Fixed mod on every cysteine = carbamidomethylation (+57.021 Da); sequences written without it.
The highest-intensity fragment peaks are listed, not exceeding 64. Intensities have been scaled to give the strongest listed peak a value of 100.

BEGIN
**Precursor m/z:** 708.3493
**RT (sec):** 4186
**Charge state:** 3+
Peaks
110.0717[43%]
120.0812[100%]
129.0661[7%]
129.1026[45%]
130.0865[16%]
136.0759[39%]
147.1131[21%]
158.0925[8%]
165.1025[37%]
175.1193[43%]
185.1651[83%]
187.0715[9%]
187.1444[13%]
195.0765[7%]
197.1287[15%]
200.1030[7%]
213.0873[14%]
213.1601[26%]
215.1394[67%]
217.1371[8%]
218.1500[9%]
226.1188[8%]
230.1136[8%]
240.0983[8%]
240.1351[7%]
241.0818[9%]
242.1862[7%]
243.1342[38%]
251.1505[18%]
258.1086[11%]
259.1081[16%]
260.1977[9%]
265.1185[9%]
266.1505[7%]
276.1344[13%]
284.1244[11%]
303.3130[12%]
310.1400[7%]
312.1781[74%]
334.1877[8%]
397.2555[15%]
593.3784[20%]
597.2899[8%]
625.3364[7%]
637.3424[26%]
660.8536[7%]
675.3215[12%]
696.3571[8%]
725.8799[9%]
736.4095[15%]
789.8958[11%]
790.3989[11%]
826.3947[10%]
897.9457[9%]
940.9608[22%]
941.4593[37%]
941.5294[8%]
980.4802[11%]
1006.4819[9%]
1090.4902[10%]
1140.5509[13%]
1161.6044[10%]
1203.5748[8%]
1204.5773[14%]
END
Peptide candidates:
* LESSQEEAAGLREQLSGYR - 90%
Mods: none
Chemical formula: C88H143N27O34
Theoretical neutral mass: 2122.0291 Da
Explained intensity: 25%
Cleavages seen: 5 of 18
Protein: Ciliary rootlet coiled-coil protein 2 (Crocc2, F6XLV1)
Neutral mass: 2122.026 Da
Order not fixed by the main ion series: L1-E2, S3-Q5, A9-Y18
Fragment ions: 136.0759: Y immonium; 158.0925: y1-NH3; 175.1193: y1; 200.1030: int(AAG); 215.1394: a2; 243.1342: b2; 625.3364: y11++; 660.8536: y12++; 789.8958: y14++; 790.3989: y14++ 13C; 940.9608: y17++; 941.4593: y17++ 13C; 1161.6044: y10-NH3

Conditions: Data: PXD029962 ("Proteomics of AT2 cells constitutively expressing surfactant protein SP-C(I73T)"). The sample under study is from Mus musculus. The sample: strain: C57BL/6J; material: isolated lung alveolar type 2 cells; genotype: wild type (WT/CreERT). The protease used was trypsin. The instrument was Q Exactive HF, and the fragmentation method was HCD.